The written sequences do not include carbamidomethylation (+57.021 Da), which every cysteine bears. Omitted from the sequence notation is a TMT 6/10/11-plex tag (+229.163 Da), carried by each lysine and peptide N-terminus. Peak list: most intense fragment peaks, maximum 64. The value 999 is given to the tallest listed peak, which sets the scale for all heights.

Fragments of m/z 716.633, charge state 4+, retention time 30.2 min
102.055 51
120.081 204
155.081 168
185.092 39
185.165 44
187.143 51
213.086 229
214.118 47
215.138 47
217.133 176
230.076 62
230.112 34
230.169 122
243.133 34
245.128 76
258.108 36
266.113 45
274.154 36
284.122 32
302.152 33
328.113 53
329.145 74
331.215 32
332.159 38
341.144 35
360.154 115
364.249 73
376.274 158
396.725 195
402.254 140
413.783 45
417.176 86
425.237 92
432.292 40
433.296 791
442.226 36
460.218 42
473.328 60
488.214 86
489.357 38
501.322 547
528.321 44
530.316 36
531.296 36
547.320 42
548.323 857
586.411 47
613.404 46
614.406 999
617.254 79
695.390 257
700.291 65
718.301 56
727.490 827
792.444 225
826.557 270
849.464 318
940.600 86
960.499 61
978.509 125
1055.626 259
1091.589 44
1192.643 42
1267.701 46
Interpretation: TAVILVNDPDFGAETLEGPFN[+0.9840]GK - secure, 99%
Chemical formula: C124[13C]8H205N27[15N]2O41; Matched intensity: 93%; Bonds covered: 18 of 22; Order not shown by the fragments: P9-D10, F11-E14
Fragment ions: E immonium (102.055), F immonium (120.081), internal GP (155.081), internal DP-CO (185.092), internal TL-CO (187.143), internal DP (213.086), internal VN (214.118), internal TL (215.138), internal PF-CO (217.133), internal ND (230.076), intact tag (230.169), internal LE (243.133), internal PF (245.128), internal GAE (258.108), internal EGP-H2O (266.113), internal EGP (284.122), internal GPF (302.152), internal DPD (328.113), internal VND (329.145), b1+ (331.215), internal PDF (360.154), y1+ (376.274), y5++ (396.725), b2+ (402.254), internal PDFG (417.176), y6++ (425.237), y2+ (433.296), internal LVND (442.226), a3+ (473.328), internal PDFGA (488.214), b3+ (501.322), y3-H2O+ (530.316), y3-NH3+ (531.296), y3+ (548.323), a4+ (586.411), b4+ (614.406), internal PDFGAE (617.254), y4+ (695.390), b5+ (727.490), y5+ (792.444), b6+ (826.557), y6+ (849.464), b7+ (940.600), y7-H2O+ (960.499), y7+ (978.509), b8+ (1055.626), y8+ (1091.589), y9+ (1192.643), b10+ (1267.701)

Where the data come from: The material is from Qipengyuania flava. Experimental condition: strain: 21-3; genome: CP032228; material: cells; genotype: wild type; medium: 2216E marine broth in artificial seawater. The digestion used trypsin. Run on Q Exactive Plus, fragmented with HCD.